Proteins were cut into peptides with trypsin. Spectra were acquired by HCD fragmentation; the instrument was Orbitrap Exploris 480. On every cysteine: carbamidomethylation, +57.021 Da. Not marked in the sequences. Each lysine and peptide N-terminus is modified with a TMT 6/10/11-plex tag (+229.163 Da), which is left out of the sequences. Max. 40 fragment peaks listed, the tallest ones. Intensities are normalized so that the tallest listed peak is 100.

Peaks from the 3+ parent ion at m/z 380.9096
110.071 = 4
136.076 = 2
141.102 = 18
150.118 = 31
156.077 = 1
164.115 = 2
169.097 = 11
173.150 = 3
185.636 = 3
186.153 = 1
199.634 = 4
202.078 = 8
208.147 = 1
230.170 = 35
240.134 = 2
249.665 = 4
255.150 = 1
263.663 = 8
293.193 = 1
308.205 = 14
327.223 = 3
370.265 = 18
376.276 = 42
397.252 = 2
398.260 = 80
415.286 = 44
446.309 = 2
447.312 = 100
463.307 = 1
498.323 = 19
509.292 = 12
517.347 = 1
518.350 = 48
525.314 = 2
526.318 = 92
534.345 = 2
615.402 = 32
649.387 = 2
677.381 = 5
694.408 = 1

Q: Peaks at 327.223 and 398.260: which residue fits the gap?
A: The observed gap, 71.037, agrees with the residue mass of alanine (A), 71.037.

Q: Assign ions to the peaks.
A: 376.276 is y1 | 447.312 is y2 | 518.350 is y3 | 615.402 is y4 | 308.205 is y4 2+ | 327.223 is b1 | 398.260 is b2 | 526.318 is b3 | 694.408 is b5 | 509.292 is b3-NH3 | 677.381 is b5-NH3 | 370.265 is a2 | 498.323 is a3 | 141.102 is int PA-CO | 169.097 is int PA | 240.134 is int PAA | 230.170 is whole tag

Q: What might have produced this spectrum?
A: PAQPAAK
Conf.: 0.99

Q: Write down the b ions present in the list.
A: b1, b2, b3 and b5.

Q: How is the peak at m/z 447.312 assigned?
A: What appears at m/z 447.312 is y2, namely the last 2 residues (AK), charge 1+.

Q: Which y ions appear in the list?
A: y1, y2, y3 and y4.

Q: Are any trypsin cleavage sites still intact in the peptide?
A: Zero missed sites.